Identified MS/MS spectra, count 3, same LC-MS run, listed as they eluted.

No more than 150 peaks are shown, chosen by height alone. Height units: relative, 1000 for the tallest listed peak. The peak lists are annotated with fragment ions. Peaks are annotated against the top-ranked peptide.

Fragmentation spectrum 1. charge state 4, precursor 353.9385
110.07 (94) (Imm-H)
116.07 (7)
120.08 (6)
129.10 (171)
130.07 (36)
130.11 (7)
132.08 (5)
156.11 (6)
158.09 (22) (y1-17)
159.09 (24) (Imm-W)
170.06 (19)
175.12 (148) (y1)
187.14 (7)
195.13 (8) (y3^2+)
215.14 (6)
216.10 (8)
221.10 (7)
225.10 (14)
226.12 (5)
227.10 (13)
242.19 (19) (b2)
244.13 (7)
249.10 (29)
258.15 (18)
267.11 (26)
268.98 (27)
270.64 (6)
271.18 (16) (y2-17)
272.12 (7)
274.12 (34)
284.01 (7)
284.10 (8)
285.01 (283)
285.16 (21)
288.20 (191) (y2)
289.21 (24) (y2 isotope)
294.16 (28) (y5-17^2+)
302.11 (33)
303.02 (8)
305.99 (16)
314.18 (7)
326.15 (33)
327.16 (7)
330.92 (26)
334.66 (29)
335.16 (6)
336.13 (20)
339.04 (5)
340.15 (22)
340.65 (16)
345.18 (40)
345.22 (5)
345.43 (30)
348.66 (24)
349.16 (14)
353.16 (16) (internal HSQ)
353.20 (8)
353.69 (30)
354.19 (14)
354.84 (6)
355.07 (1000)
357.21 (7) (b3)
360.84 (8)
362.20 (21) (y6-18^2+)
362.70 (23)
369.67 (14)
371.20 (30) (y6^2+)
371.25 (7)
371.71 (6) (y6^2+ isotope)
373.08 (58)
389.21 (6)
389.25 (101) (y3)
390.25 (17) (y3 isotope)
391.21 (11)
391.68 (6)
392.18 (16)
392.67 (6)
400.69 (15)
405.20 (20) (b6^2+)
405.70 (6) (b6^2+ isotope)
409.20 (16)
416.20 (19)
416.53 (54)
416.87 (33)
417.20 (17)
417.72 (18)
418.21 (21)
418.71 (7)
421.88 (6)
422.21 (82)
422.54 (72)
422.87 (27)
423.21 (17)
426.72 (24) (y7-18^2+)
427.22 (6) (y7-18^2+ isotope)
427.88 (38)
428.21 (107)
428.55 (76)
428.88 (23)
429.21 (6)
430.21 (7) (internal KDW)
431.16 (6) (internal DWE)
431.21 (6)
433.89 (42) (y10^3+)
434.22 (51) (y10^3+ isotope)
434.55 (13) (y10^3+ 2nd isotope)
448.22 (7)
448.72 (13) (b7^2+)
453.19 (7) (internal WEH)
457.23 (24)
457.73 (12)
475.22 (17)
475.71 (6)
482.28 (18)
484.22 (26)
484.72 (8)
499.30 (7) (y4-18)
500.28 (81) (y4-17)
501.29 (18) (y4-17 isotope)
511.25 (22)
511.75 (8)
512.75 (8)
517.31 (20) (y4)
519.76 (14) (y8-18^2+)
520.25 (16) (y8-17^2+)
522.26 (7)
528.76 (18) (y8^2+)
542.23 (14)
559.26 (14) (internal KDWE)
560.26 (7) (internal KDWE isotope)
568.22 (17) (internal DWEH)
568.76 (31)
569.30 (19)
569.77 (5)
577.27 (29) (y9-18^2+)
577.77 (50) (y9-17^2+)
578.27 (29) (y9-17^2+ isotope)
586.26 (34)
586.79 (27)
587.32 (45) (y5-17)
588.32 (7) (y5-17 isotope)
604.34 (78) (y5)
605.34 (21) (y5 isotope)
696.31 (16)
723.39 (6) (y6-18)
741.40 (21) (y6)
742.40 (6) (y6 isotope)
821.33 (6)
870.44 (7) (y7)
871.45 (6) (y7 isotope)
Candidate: LKDWEHSQTLR (0.99)
Calculated mass: 1411.7208 Da
From protein: Macrophage scavenger receptor types I and II (MSR1, P21757)
Order taken from the database: none

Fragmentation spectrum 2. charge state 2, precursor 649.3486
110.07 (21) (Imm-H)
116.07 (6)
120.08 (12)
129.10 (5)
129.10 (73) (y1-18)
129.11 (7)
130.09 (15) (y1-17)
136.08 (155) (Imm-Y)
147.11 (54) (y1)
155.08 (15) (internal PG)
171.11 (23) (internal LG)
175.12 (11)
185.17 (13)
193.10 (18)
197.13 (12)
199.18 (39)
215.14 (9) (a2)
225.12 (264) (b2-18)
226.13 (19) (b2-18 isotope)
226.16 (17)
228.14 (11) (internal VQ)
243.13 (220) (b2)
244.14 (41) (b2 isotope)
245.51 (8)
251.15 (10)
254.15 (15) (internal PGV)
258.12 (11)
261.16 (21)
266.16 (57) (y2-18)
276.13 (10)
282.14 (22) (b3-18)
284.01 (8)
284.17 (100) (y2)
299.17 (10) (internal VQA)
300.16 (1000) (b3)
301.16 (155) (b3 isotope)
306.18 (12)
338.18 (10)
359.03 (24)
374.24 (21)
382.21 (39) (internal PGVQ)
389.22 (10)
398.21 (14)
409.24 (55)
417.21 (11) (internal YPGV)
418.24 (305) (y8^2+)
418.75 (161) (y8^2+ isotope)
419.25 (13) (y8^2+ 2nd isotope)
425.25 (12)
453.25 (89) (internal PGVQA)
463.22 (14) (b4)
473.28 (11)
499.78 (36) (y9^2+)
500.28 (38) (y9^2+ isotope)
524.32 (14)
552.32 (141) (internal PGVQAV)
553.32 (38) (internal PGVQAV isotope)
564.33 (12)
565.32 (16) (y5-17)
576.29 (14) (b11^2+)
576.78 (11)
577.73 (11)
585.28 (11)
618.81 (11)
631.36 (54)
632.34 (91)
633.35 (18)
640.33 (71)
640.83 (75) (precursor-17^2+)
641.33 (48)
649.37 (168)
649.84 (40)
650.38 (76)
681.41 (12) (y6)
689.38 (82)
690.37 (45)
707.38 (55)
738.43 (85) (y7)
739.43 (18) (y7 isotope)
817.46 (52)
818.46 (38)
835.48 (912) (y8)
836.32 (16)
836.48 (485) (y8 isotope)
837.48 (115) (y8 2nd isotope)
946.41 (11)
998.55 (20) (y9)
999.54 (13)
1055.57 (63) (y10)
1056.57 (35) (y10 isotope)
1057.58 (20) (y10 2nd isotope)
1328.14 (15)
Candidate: [+42.0106]-SLGYPGVQAVHK (0.99)
Calculated mass: 1296.6826 Da
From protein: Macrophage scavenger receptor types I and II (MSR1, P21757)
Order taken from the database: S1-L2, V7-V10

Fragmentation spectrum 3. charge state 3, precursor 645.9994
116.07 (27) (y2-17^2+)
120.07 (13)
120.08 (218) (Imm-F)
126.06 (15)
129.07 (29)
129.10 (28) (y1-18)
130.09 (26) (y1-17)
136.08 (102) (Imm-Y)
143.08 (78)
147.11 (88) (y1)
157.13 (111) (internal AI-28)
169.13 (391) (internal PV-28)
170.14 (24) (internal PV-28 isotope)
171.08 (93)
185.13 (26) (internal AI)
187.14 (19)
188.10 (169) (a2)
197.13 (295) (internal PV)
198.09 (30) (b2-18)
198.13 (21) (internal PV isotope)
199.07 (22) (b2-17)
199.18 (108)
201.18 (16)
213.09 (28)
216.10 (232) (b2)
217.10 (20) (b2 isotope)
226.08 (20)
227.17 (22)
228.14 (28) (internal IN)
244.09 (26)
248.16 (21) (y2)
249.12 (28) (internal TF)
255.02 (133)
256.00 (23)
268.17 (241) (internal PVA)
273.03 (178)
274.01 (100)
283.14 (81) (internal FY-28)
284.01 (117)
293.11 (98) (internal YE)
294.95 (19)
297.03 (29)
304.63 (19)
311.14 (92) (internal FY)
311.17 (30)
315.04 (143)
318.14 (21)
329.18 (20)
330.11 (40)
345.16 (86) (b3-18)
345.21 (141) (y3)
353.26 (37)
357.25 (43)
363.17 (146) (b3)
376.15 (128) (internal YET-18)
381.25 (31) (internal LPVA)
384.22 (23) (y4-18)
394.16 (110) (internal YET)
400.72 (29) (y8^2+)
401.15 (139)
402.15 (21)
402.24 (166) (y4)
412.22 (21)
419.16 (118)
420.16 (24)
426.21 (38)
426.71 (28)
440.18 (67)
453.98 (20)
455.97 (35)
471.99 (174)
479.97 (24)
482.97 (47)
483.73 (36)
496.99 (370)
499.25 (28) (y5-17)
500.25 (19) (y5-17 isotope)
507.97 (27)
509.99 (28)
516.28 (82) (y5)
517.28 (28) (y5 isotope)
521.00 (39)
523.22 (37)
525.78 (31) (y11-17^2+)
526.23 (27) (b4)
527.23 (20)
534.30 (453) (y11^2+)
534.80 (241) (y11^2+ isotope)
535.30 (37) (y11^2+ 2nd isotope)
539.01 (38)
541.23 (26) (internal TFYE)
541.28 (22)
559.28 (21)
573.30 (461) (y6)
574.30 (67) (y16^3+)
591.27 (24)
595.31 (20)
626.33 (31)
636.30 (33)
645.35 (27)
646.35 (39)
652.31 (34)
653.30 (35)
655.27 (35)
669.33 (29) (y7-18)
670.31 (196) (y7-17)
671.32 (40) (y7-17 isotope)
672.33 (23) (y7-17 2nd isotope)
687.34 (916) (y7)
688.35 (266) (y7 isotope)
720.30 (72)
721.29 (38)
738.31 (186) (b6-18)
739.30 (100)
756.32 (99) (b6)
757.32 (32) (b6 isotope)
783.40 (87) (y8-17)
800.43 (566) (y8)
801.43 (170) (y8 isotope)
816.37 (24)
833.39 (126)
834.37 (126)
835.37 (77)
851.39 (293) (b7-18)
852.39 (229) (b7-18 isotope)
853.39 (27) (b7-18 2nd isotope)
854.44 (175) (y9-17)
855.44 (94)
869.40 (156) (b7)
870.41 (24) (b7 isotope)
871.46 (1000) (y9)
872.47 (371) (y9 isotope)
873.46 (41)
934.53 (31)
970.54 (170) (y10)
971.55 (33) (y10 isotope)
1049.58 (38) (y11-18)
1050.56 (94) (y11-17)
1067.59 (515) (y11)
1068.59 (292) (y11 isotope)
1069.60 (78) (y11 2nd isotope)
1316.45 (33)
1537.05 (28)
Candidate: NTFYETLPVAINGNGPTK (0.99)
Calculated mass: 1934.9738 Da
From protein: Procollagen-lysine,2-oxoglutarate 5-dioxygenase 2 (PLOD2, O00469)
Order taken from the database: N1-T2, E5-T6

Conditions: Sample species: Homo sapiens. Proteins were cut into peptides with trypsin. Fragmentation technique: HCD.